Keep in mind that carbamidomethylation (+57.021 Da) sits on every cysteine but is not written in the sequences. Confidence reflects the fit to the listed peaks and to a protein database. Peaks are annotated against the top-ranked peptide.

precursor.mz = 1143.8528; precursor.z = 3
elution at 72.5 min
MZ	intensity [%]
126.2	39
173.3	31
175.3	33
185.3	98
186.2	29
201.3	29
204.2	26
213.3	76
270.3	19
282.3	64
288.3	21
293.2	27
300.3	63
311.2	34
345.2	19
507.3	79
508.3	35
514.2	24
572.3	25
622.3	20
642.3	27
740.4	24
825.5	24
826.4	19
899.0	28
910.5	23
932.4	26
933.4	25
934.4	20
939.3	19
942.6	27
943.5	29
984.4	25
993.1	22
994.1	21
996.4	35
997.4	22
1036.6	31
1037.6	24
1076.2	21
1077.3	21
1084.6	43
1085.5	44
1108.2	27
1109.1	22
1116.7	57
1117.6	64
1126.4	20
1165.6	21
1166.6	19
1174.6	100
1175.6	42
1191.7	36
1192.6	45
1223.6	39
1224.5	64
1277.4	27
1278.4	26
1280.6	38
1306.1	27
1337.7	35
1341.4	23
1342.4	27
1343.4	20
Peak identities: 175.3 y_1 +R, 507.3 y_4 +NAF, 622.3 y_5 +D, 939.3 y_8 +GLM[Oxidation], 996.4 y_9 +G, 1341.4 y_12 +GCQ, 825.5 y_15 2+ +GNH, 899.0 y_16 2+ +F, 942.6 y_17 2+ +S, 993.1 y_18 2+ +T, 1036.6 y_19 2+ +S, 1116.7 y_20 2+ +C, 1223.6 y_22 2+ +VD, 213.3 b_2 +LV, 300.3 b_3 +S, 282.3 b_3-H2O, 910.5 b_17-H2O 2+, 185.3 a_2, 508.3 y_4 isotope, 997.4 y_9 isotope
Candidates:
1) LVSLSEQNLVDCSTSFGNHGCQGGLM[Oxidation]DNAFR (prob. 99%)
PTMs: oxidation on M26 | Molecular formula: C141H221N43O51S3 | Mass error: +5.3 ppm | Intensity explained: 38% | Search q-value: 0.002 | Species: Exaiptasia diaphana | Observed mass: 3428.537 Da | Order taken from the database: L1-V2, L4-L9, V10-D11, G17-H19, G20-Q22, G24-M26, N28-F30

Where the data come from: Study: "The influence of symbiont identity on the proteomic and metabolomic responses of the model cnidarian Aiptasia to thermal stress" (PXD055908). The sample material stems from Exaiptasia diaphana. The proteins had been digested by trypsin. Instrument: Orbitrap Fusion Lumos, HCD. Fragment m/z values are accurate only to about 0.5.